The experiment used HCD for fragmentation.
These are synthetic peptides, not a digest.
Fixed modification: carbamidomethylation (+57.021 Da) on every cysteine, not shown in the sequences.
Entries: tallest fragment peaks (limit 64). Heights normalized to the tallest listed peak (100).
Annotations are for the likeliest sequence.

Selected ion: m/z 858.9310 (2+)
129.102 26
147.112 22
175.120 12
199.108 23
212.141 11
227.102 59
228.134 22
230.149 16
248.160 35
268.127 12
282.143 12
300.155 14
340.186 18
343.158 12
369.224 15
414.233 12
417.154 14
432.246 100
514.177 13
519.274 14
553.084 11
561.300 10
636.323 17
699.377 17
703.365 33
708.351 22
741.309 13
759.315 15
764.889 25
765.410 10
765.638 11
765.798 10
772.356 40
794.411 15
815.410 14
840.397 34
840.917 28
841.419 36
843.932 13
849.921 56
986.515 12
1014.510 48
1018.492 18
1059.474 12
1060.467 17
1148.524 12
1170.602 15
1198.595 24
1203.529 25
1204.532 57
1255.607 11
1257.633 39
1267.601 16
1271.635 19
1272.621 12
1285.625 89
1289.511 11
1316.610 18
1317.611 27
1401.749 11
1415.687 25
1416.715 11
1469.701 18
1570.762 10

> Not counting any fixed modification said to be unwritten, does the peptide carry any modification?
No reportable modification.

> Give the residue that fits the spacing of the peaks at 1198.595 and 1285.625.
The step is 87.030; serine (S) has residue mass 87.032 and matches it.

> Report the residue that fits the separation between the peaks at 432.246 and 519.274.
For a gap of 87.028, the match is serine (S), with residue mass 87.032.

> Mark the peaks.
129.102 y1-H2O+, 147.112 y1+, 230.149 y2-H2O+, 248.160 y2+, 414.233 y4-H2O+, 432.246 y4+, 519.274 y5+, 636.323 y12++, 699.377 b7+, 703.365 y7+, 708.351 y14++, 764.889 y15++, 815.410 y16++, 849.921 prec-H2O++, 1014.510 b10+, 1018.492 y10+, 1198.595 b12+, 1267.601 b13-H2O+, 1271.635 y12+, 1285.625 b13+, 1415.687 y14+, 1469.701 b15+, 1570.762 b16+

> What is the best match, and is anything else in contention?
#1 STIGSPRPSMPSSPSTK (prob. 99%)